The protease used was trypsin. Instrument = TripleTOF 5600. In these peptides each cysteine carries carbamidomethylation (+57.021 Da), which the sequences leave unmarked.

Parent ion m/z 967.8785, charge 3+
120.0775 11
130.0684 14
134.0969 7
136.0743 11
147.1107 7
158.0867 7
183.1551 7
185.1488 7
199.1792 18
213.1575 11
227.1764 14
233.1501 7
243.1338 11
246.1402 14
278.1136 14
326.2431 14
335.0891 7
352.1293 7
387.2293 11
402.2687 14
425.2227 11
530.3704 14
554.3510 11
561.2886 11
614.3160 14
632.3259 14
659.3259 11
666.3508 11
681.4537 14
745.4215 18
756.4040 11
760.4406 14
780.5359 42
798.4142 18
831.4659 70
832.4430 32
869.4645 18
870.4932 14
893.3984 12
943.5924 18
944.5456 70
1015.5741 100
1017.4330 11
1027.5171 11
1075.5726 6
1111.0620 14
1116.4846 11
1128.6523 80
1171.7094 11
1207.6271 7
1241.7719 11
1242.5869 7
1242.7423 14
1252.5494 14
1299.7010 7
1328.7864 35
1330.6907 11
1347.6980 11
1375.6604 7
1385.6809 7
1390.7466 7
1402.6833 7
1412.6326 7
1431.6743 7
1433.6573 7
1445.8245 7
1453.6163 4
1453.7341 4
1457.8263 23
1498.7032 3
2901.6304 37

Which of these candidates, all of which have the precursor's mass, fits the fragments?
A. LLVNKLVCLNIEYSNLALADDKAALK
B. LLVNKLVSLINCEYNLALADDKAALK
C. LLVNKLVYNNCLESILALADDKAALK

LLVNKLVYNNCLESILALADDKAALK (C). Ion types: b and y; matched: 12 for A, 12 for B and 16 for C.

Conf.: high
Peak assignments: {"y10": 1015.57, "y11": 1128.65, "y9": 944.55, "y8": 831.47, "b7": 780.54, "y13": 1328.79, "y14": 1457.83, "a2": 199.18, "b8": 943.59, "b2": 227.18, "internal YN": 278.11, "b3": 326.24, "y4": 402.27, "y5": 530.37, "b6": 681.45, "y20 2+": 1111.06, "imm. Y": 136.07, "internal LV": 213.16, "internal LE": 243.13, "b11 2+": 666.35, "y1": 147.11}